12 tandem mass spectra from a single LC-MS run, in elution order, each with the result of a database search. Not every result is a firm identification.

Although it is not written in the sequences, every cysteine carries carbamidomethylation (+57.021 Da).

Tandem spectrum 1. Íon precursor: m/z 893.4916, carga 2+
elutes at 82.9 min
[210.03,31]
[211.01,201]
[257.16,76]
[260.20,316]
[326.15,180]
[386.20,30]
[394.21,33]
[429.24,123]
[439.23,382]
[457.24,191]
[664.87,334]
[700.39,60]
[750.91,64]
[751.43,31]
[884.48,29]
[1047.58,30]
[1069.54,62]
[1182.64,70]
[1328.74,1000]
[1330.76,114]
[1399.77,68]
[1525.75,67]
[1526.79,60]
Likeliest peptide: GGGLTAPALTEKDKADIK picked at isotope +1 (good, 90%)
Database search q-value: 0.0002
Measured neutral mass: 1784.969 Da (M+1 peak)
Residues the ladder does not order: G1-L4, P7-D16, I17-K18
Marked peaks:
[210.03,31] none
[211.01,201] none
[257.16,76] none
[260.20,316] y2
[326.15,180] none
[386.20,30] b5
[394.21,33] none
[429.24,123] a6
[439.23,382] b6-H2O
[457.24,191] b6
[664.87,334] y12^2+
[700.39,60] y13^2+
[750.91,64] y14^2+
[751.43,31] none
[884.48,29] prec-NH3^2+
[1047.58,30] none
[1069.54,62] none
[1182.64,70] none
[1328.74,1000] y12
[1330.76,114] none
[1399.77,68] y13
[1525.75,67] none
[1526.79,60] none

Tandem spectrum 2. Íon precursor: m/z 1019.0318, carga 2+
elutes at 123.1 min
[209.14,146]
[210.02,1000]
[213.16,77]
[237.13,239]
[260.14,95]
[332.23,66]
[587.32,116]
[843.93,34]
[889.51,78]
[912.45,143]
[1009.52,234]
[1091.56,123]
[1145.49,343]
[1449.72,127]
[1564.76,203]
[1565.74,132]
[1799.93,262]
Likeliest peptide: LVMKDGTTVSDSLDELKGK picked at isotope +1 (good, 90%)
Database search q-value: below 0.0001
Measured neutral mass: 2036.049 Da (M+1 peak)
Residues the ladder does not order: L1-V2, M3-K4, G6-V9, S10-D11, S12-L16, K17-K19
Marked peaks:
[209.14,146] none
[210.02,1000] none
[213.16,77] b2
[237.13,239] none
[260.14,95] none
[332.23,66] y3
[587.32,116] b5
[843.93,34] b16-H2O^2+
[889.51,78] y8
[912.45,143] y17^2+
[1009.52,234] prec-H2O^2+
[1091.56,123] y10
[1145.49,343] none
[1449.72,127] y14
[1564.76,203] y15
[1565.74,132] none
[1799.93,262] none

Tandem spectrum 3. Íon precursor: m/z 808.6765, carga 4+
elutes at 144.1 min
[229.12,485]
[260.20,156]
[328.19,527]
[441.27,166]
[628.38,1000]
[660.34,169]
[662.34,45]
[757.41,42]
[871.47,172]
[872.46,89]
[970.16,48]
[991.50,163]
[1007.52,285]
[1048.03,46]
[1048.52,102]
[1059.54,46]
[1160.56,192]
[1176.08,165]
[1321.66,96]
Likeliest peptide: PIINSQVKPFNATAYHKGEFVQVSEADLK picked at isotope +1 (tentative, 60%)
Measured neutral mass: 3230.677 Da (M+1 peak)
Marked peaks:
[229.12,485] none
[260.20,156] y2
[328.19,527] none
[441.27,166] none
[628.38,1000] none
[660.34,169] none
[662.34,45] y6
[757.41,42] none
[871.47,172] none
[872.46,89] none
[970.16,48] none
[991.50,163] none
[1007.52,285] y27^3+
[1048.03,46] none
[1048.52,102] none
[1059.54,46] none
[1160.56,192] none
[1176.08,165] y21^2+
[1321.66,96] y12

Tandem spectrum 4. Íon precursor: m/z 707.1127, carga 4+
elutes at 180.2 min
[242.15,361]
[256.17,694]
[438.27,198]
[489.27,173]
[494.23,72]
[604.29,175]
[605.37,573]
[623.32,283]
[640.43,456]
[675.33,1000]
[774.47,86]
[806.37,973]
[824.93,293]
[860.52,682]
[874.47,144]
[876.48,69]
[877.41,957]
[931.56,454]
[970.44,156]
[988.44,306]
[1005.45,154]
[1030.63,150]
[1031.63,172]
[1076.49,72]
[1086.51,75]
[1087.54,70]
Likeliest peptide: AIALSIGEPKHESPAFVAQAMADNLDK picked at isotope +2 (good, 90%)
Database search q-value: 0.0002
Measured neutral mass: 2824.422 Da (M+2 peak)
Residues the ladder does not order: A1-A3, L4-F16, N24-K27
Marked peaks:
[242.15,361] none
[256.17,694] b3
[438.27,198] b5-H2O
[489.27,173] y4
[494.23,72] y9-H2O^2+
[604.29,175] y5
[605.37,573] none
[623.32,283] none
[640.43,456] none
[675.33,1000] y6
[774.47,86] none
[806.37,973] y7
[824.93,293] b16^2+
[860.52,682] none
[874.47,144] b17^2+
[876.48,69] none
[877.41,957] y8
[931.56,454] none
[970.44,156] none
[988.44,306] y9-NH3
[1005.45,154] y9
[1030.63,150] none
[1031.63,172] none
[1076.49,72] y10
[1086.51,75] none
[1087.54,70] none

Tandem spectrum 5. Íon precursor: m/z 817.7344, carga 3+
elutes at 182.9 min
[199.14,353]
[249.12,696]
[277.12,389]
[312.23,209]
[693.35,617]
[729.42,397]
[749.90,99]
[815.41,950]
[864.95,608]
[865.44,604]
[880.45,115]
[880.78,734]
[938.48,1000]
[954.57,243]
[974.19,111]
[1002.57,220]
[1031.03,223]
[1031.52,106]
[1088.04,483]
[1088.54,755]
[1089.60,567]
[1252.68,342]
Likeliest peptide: FENGQFVMIGLQQDN[+0.9840]GRPLMR (good, 85%)
Measured neutral mass: 2450.181 Da
Residues the ladder does not order: F1-E2, G4-Q5, G10-N15, G16-R21
Marked peaks:
[199.14,353] none
[249.12,696] a2
[277.12,389] b2
[312.23,209] none
[693.35,617] y12^2+
[729.42,397] y6
[749.90,99] y13^2+
[815.41,950] y14^2+
[864.95,608] y15^2+
[865.44,604] none
[880.45,115] none
[880.78,734] none
[938.48,1000] y16^2+
[954.57,243] none
[974.19,111] none
[1002.57,220] none
[1031.03,223] y18^2+
[1031.52,106] none
[1088.04,483] y19^2+
[1088.54,755] y19^2+ M+1
[1089.60,567] none
[1252.68,342] none

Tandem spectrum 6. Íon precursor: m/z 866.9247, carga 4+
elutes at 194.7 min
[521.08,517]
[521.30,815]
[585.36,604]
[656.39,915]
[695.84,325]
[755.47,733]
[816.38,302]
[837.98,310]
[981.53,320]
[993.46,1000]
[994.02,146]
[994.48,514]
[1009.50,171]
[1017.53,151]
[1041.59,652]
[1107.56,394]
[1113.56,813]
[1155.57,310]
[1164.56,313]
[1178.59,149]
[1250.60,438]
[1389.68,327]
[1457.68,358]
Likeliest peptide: SGIPEAKEYAGFPVGGSFLVTENPTVAMQHMAK picked at isotope +1 (tentative, 60%)
Measured neutral mass: 3463.670 Da (M+1 peak)
Marked peaks:
[521.08,517] none
[521.30,815] none
[585.36,604] none
[656.39,915] none
[695.84,325] none
[755.47,733] none
[816.38,302] y7
[837.98,310] none
[981.53,320] none
[993.46,1000] none
[994.02,146] none
[994.48,514] none
[1009.50,171] y19^2+
[1017.53,151] none
[1041.59,652] none
[1107.56,394] y21^2+
[1113.56,813] y10
[1155.57,310] none
[1164.56,313] none
[1178.59,149] none
[1250.60,438] b12
[1389.68,327] none
[1457.68,358] y13

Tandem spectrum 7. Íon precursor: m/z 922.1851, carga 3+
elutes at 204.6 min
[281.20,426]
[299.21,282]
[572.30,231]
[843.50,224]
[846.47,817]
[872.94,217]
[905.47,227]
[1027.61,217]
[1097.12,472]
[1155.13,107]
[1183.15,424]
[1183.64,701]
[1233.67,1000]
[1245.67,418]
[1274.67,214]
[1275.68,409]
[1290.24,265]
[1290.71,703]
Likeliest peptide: GKLTGN[+0.9840]AIRVPTPNVSMAILNLNLEK (good, 90%)
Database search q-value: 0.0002
Measured neutral mass: 2763.533 Da
Residues the ladder does not order: G1-K2, G5-N6, A7-V15, S16-M17, A18-I19, L20-K26
Marked peaks:
[281.20,426] b3-H2O
[299.21,282] b3
[572.30,231] b6
[843.50,224] y7
[846.47,817] none
[872.94,217] none
[905.47,227] none
[1027.61,217] y9
[1097.12,472] y20^2+
[1155.13,107] none
[1183.15,424] y22^2+
[1183.64,701] none
[1233.67,1000] y23^2+
[1245.67,418] y11
[1274.67,214] none
[1275.68,409] none
[1290.24,265] y24^2+
[1290.71,703] none

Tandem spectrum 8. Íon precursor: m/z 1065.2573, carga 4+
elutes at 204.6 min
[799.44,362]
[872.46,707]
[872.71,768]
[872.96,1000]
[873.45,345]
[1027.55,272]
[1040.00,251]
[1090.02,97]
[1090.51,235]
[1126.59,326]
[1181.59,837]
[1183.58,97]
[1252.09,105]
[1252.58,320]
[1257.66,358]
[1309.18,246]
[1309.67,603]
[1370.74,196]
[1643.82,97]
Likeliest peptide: MGGLELGHGSDLDLVFIHDGDPQAETDGAKPIDSAQFFTR picked at isotope +1 (tentative, 60%)
Measured neutral mass: 4257.000 Da (M+1 peak)
Marked peaks:
[799.44,362] none
[872.46,707] none
[872.71,768] none
[872.96,1000] none
[873.45,345] none
[1027.55,272] none
[1040.00,251] y19^2+
[1090.02,97] b21^2+
[1090.51,235] none
[1126.59,326] none
[1181.59,837] y10
[1183.58,97] none
[1252.09,105] y23^2+
[1252.58,320] y23^2+ M+1
[1257.66,358] none
[1309.18,246] none
[1309.67,603] y11
[1370.74,196] none
[1643.82,97] b32^2+

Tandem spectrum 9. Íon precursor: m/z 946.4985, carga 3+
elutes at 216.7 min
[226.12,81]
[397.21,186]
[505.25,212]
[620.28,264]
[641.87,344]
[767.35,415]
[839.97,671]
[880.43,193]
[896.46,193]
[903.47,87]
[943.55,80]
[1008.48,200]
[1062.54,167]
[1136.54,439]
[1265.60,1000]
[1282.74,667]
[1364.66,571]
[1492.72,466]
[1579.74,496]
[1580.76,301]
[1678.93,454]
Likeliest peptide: FDPQGPAGQFIPGLEPLEGEIVIEKR picked at isotope +1 (tentative, 55%)
Measured neutral mass: 2836.474 Da (M+1 peak)
Marked peaks:
[226.12,81] GPA internal
[397.21,186] PGLE internal
[505.25,212] none
[620.28,264] none
[641.87,344] y11^2+
[767.35,415] none
[839.97,671] y15^2+
[880.43,193] none
[896.46,193] none
[903.47,87] none
[943.55,80] y8
[1008.48,200] none
[1062.54,167] none
[1136.54,439] none
[1265.60,1000] none
[1282.74,667] y11
[1364.66,571] none
[1492.72,466] none
[1579.74,496] none
[1580.76,301] none
[1678.93,454] y15

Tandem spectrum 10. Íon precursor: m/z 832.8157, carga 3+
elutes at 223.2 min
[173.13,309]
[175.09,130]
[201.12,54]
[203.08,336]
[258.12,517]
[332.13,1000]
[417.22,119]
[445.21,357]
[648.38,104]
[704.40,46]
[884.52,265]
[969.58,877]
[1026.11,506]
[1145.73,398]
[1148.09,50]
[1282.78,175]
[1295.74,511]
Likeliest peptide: MAEIIGLSGLEVHPLVLATYLKK picked at isotope +1 (good, 90%)
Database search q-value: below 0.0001
Measured neutral mass: 2495.425 Da (M+1 peak)
Residues the ladder does not order: M1-A2, G6-L7, S8-V12, P14-K23
Marked peaks:
[173.13,309] LS-CO internal
[175.09,130] a2
[201.12,54] LS internal
[203.08,336] b2
[258.12,517] none
[332.13,1000] b3
[417.22,119] a4
[445.21,357] b4
[648.38,104] none
[704.40,46] none
[884.52,265] y16^2+
[969.58,877] y18^2+
[1026.11,506] y19^2+
[1145.73,398] y10
[1148.09,50] none
[1282.78,175] y11
[1295.74,511] none

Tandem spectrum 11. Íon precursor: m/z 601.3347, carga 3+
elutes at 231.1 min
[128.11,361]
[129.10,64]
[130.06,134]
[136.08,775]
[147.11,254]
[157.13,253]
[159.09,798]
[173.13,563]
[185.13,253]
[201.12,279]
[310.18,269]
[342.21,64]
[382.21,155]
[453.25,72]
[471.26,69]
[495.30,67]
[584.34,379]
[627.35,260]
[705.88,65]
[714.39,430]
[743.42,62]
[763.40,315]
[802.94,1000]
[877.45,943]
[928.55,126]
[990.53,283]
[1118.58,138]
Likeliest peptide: IAAGASLVQIYSGFIYK picked at isotope +1 (firm, 99%)
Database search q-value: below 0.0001
Measured neutral mass: 1800.982 Da (M+1 peak)
Residues the ladder does not order: I1-A2, A3-S6, G13-I15
Marked peaks:
[128.11,361] none
[129.10,64] y1-H2O
[130.06,134] none
[136.08,775] imm. Y
[147.11,254] y1
[157.13,253] a2
[159.09,798] none
[173.13,563] SL-CO internal
[185.13,253] b2
[201.12,279] SL internal
[310.18,269] y2
[342.21,64] none
[382.21,155] none
[453.25,72] b6-H2O
[471.26,69] b6
[495.30,67] none
[584.34,379] b7
[627.35,260] y5
[705.88,65] none
[714.39,430] y6
[743.42,62] none
[763.40,315] none
[802.94,1000] none
[877.45,943] y7
[928.55,126] none
[990.53,283] y8
[1118.58,138] y9

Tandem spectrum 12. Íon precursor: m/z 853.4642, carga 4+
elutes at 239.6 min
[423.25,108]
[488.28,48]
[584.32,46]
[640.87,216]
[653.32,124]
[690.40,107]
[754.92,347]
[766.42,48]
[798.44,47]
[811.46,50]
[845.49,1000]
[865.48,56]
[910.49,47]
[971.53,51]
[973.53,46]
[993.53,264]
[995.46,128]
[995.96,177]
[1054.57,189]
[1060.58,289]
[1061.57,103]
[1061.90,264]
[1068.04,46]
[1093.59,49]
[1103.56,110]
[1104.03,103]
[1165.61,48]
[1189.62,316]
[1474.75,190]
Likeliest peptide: RIIKGAGDADVALVEIGGTVGDIESQPFLEAIR picked at isotope +1 (good, 90%)
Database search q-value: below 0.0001
Measured neutral mass: 3409.828 Da (M+1 peak)
Residues the ladder does not order: R1-A12, G17-V20, G21-D22, P27-L29, E30-R33
Marked peaks:
[423.25,108] y7^2+
[488.28,48] y4
[584.32,46] b12^2+
[640.87,216] b13^2+
[653.32,124] none
[690.40,107] b14^2+
[754.92,347] b15^2+
[766.42,48] none
[798.44,47] none
[811.46,50] b16^2+
[845.49,1000] y7
[865.48,56] b9-NH3
[910.49,47] b19-NH3^2+
[971.53,51] none
[973.53,46] y8
[993.53,264] none
[995.46,128] none
[995.96,177] none
[1054.57,189] b22^2+
[1060.58,289] y9
[1061.57,103] none
[1061.90,264] none
[1068.04,46] none
[1093.59,49] none
[1103.56,110] none
[1104.03,103] none
[1165.61,48] none
[1189.62,316] y10
[1474.75,190] y13

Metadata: The biological source of the sample is Pseudomonas putida KT2440. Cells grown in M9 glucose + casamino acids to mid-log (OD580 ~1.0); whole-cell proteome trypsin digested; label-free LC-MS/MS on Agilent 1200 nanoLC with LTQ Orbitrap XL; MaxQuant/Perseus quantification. Conditions of this sample: strain: PaW85 (KT2440 isogenic); material: whole cells; genotype: rluA deletion; medium: M9 glucose + casamino acids; time: mid-log phase. Digested with trypsin. The mass spectrometer used for acquisition was LTQ Orbitrap XL.